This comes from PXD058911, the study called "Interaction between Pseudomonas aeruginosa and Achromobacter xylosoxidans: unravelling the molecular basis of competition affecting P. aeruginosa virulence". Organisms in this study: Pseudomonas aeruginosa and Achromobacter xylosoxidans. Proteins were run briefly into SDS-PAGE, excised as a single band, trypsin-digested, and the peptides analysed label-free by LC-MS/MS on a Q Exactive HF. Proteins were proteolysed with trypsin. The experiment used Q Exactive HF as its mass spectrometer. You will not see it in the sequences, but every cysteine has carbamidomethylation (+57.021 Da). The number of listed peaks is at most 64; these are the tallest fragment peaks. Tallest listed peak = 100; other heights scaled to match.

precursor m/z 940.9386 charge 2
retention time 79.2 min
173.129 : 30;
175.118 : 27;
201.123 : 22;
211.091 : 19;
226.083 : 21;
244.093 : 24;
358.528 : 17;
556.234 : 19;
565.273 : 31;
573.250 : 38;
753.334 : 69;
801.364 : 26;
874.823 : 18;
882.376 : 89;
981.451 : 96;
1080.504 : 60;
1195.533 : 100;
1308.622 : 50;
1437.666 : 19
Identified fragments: 175.118 [y1] | 565.273 [y4] | 753.334 [y6] | 882.376 [y7] | 981.451 [y8] | 1080.504 [y9] | 1195.533 [y10] | 1308.622 [y11] | 1437.666 [y12] | 201.123 [b2] | 573.250 [b5] | 801.364 [b7] | 173.129 [a2] | 226.083 [int(EN-H2O)] | 244.093 [int(EN)]
Possible identities: {"SLENELDVVEGMQFDR": 0.99}
Elemental formula: C79H125N21O30S | Protein's organism: Alcaligenes xylosoxydans | Measured neutral mass: 1879.863 Da | Residues whose order the peaks leave open: S1-L2, E3-N4, G11-M12, Q13-D15